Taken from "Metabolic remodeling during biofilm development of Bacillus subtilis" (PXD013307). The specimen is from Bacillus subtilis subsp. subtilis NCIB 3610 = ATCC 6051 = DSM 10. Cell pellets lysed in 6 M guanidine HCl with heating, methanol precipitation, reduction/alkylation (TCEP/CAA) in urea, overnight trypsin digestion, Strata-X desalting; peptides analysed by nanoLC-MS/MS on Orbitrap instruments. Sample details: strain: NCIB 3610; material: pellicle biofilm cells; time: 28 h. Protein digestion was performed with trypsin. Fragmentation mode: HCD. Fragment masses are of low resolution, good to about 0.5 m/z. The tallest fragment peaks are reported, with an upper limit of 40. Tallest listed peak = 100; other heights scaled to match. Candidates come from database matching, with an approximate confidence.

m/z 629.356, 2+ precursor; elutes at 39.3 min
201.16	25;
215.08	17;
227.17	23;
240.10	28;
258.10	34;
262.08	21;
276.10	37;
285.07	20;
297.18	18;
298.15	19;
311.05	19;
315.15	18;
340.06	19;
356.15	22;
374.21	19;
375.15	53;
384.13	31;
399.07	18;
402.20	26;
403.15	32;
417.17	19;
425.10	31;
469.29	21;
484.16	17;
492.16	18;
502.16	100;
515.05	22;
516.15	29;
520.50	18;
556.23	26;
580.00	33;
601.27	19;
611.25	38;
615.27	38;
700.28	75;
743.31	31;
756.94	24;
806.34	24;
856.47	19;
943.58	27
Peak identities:
* 276.10 = y(2) +EK
* 502.16 = y(4) +PE
* 615.27 = y(5) +L
* 743.31 = y(6) +K
* 856.47 = y(7) +I
* 943.58 = y(8) +S
* 580.00 = y(10)²⁺ +TN
* 201.16 = b(2) +VT
* 315.15 = b(3) +N
* 402.20 = b(4) +S
* 515.05 = b(5) +I
* 484.16 = y(4)-H2O
* 297.18 = b(3)-H2O
* 298.15 = b(3)-NH3
* 384.13 = b(4)-H2O
* 374.21 = a(4)
Assignment: VTNSIKLPEEK [very high]
PTMs: none; Chemical formula: C55H96N14O19; Bond coverage: 8 of 10; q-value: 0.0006; Protein's organism: Bacillus subtilis; Neutral mass: 1256.697 Da; Cleavage: one end was not made by the enzyme; Residues the ladder does not order: P8-E9, E10-K11